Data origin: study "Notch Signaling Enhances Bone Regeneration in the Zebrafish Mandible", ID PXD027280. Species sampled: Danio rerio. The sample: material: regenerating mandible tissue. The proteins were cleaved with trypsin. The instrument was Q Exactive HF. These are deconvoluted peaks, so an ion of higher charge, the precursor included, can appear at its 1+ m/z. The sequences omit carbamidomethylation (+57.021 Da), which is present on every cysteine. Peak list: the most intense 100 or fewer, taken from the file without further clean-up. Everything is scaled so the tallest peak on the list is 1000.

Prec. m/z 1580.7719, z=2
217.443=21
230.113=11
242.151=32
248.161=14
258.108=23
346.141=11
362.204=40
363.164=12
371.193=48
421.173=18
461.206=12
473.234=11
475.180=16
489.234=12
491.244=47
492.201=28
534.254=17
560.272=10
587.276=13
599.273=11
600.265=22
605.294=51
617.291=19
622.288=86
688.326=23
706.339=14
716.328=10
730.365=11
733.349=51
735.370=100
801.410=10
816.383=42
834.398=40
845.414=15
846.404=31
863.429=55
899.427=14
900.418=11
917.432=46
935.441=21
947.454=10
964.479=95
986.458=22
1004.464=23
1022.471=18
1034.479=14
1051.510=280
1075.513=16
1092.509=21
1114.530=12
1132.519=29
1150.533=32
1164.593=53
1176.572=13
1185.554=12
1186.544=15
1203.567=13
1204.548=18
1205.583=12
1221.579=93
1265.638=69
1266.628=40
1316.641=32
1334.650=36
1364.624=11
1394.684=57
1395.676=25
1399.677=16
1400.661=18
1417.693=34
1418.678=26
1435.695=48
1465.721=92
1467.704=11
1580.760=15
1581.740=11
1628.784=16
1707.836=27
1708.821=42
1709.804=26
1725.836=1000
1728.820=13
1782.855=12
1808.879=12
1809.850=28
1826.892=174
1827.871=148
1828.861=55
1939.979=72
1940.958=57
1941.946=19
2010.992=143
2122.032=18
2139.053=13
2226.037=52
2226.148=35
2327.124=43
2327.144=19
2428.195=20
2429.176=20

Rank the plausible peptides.
1. LQEYAQTTSQALTPYAETISTQLMENTK, 99%

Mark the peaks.
QT internal = 230.113 | b2 = 242.151 | y2 = 248.161 | QE internal = 258.108 | y3 = 362.204 | YAQ internal = 363.164 | b3 = 371.193 | QEY internal = 421.173 | PYAE internal = 461.206 | y4-18 = 473.234 | y4 = 491.244 | b4 = 534.254 | b5-18 = 587.276 | b5 = 605.294 | y5 = 622.288 | b6-17 = 716.328 | b6 = 733.349 | y6 = 735.370 | b7-18 = 816.383 | b7 = 834.398 | y7-18 = 845.414 | y7-17 = 846.404 | y7 = 863.429 | b8-18 = 917.432 | b8 = 935.441 | y8-17 = 947.454 | y8 = 964.479 | b9-18 = 1004.464 | b9 = 1022.471 | y9-17 = 1034.479 | y9 = 1051.510 | b10-18 = 1132.519 | b10 = 1150.533 | y10 = 1164.593 | b11-18 = 1203.567 | b11-17 = 1204.548 | y22-18(2+) = 1205.583 | b11 = 1221.579 | y11 = 1265.638 | b12-18 = 1316.641 | b12 = 1334.650 | y12 = 1394.684 | y12 iso1 = 1395.676 | b13-18 = 1417.693 | b13-17 = 1418.678 | b13 = 1435.695 | y13 = 1465.721 | y14 = 1628.784 | y15-18 = 1707.836 | y15-17 = 1708.821 | y15 = 1725.836 | y16-18 = 1808.879 | y16-17 = 1809.850 | y16 = 1826.892 | y17 = 1939.979 | y18 = 2010.992 | y19-17 = 2122.032 | y19 = 2139.053 | y21 = 2327.144 | y22 = 2428.195

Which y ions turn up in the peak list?
y2, y3, y4, y5, y6, y7, y8, y9, y10, y11, y12, y13, y14, y15, y16, y17, y18, y19, y21 and y22.

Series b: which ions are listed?
b2, b3, b4, b5, b6, b7, b8, b9, b10, b11, b12 and b13.

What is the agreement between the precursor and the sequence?
The m/z should be 1580.7714 in theory, so the error is +0.3 ppm.